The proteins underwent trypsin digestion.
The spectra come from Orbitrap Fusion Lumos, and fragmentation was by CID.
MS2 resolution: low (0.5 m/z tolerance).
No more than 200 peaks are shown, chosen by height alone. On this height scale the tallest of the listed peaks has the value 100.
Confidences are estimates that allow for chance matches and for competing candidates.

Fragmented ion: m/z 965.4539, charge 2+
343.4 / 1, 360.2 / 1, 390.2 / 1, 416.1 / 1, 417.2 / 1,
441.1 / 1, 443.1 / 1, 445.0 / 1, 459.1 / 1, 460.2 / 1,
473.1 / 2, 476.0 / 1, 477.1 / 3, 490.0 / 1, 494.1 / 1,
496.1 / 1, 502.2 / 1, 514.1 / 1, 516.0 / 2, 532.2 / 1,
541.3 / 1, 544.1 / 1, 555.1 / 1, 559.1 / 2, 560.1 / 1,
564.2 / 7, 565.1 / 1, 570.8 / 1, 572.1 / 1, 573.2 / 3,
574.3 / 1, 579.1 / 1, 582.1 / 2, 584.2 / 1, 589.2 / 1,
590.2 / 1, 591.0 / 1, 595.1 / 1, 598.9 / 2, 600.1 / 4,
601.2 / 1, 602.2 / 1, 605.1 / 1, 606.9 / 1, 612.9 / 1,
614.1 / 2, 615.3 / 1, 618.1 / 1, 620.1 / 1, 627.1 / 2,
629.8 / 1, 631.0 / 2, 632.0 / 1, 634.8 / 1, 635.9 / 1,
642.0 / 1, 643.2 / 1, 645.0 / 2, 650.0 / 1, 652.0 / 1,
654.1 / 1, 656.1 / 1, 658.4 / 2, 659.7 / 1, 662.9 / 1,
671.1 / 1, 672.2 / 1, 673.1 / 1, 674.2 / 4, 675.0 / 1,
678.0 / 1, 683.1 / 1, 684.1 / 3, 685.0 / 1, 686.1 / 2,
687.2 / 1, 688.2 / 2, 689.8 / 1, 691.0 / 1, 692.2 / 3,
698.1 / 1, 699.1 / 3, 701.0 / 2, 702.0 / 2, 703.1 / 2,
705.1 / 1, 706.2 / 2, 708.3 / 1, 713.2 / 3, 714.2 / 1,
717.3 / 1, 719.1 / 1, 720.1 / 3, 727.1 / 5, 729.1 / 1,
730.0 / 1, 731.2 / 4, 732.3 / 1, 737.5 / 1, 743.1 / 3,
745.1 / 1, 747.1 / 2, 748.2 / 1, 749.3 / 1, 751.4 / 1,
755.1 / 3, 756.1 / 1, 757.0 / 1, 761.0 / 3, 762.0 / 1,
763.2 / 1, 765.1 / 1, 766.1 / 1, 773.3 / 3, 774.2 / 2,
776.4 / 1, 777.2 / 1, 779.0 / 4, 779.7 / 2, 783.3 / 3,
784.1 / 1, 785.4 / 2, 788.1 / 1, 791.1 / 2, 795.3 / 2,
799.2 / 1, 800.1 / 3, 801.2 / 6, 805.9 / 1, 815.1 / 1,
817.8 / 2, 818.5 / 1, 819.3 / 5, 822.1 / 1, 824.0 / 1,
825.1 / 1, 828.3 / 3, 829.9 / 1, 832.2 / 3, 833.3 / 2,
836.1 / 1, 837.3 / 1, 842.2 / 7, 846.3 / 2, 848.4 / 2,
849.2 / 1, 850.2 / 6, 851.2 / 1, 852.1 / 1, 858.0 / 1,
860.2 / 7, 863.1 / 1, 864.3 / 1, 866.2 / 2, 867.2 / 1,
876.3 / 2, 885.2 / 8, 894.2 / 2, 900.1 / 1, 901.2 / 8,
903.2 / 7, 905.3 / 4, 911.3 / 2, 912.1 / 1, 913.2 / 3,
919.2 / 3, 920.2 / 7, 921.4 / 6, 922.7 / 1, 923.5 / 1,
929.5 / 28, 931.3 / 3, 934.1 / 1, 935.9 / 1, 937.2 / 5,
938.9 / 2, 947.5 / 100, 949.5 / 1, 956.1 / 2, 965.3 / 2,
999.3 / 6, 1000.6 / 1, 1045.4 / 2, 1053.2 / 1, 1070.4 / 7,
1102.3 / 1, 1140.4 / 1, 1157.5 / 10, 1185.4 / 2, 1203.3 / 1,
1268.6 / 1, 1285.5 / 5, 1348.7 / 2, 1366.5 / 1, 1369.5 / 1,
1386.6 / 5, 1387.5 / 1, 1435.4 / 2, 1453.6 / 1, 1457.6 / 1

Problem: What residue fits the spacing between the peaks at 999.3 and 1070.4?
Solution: Here the gap is 71.1, a match for alanine (A) with its residue mass of 71.0.

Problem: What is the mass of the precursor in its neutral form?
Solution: It is 1928.893 Da, since (m/z − 1.00728) × 2 gives that value.

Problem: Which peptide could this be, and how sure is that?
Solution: MVELATQSANGTYSSTNR
Estimated probability: 0.99

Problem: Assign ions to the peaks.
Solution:
y11+ 1157.5
y8+ 885.2
b8-H2O+ 842.2
y5+ 564.2
y10+ 1070.4
y9+ 999.3
y6+ 727.1
y13+ 1386.6
y12+ 1285.5
y7+ 828.3
b7+ 773.3
y4+ 477.1
b9+ 931.3
b9-H2O+ 913.2
b7+ 13C 774.2
y5+ 13C 565.1
y13+ 13C 1387.5

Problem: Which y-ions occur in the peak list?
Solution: y4, y5, y6, y7, y8, y9, y10, y11, y12 and y13.

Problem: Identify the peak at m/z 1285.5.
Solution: m/z 1285.5 is assigned as y12+, that is, the last 12 residues (QSANGTYSSTNR), charge 1+.

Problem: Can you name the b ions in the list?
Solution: b7 and b9.

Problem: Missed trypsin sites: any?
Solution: Zero missed sites.